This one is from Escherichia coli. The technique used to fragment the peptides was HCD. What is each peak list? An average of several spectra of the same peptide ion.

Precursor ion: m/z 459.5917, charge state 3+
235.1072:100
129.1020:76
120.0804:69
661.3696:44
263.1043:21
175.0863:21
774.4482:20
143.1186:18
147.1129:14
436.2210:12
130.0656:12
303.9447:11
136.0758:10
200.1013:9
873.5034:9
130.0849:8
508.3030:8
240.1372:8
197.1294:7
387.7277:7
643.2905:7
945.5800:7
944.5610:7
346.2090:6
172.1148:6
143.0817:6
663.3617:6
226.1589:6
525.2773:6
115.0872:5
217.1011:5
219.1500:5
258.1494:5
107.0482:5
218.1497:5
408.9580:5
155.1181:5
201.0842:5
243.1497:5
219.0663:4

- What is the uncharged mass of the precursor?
  1375.753 Da = 3 × (m/z − 1.00728).

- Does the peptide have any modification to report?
  Modifications to report: none.

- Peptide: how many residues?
  Length: 13 residues.

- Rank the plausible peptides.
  {"DFVAAVLPKGTMK": "99%"}

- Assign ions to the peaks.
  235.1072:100 a2
129.1020:76 y1-H2O
120.0804:69 immonium F
661.3696:44 y6
263.1043:21 b2
175.0863:21 unassigned
774.4482:20 y7
143.1186:18 unassigned
147.1129:14 y1
436.2210:12 y4
130.0656:12 unassigned
303.9447:11 unassigned
136.0758:10 unassigned
200.1013:9 unassigned
873.5034:9 unassigned
130.0849:8 y1-NH3
508.3030:8 y10^2
240.1372:8 unassigned
197.1294:7 unassigned
387.7277:7 y7^2
643.2905:7 unassigned
945.5800:7 y9+i
944.5610:7 y9
346.2090:6 unassigned
172.1148:6 unassigned
143.0817:6 internal AA
663.3617:6 unassigned
226.1589:6 internal PK
525.2773:6 unassigned
115.0872:5 internal AA-CO
217.1011:5 unassigned
219.1500:5 unassigned
258.1494:5 unassigned
107.0482:5 unassigned
218.1497:5 unassigned
408.9580:5 unassigned
155.1181:5 unassigned
201.0842:5 unassigned
243.1497:5 unassigned
219.0663:4 unassigned

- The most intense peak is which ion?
  The ion a2 gives the peak at m/z 235.1072; it corresponds to the first 2 residues (DF), charge 1+, minus CO.

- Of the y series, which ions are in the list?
  y1, y4, y6, y7, y9 and y10.

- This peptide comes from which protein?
  Sec translocon accessory complex subunit YajC (yajC, P0ADZ7), residues 96 to 108.

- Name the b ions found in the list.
  b2.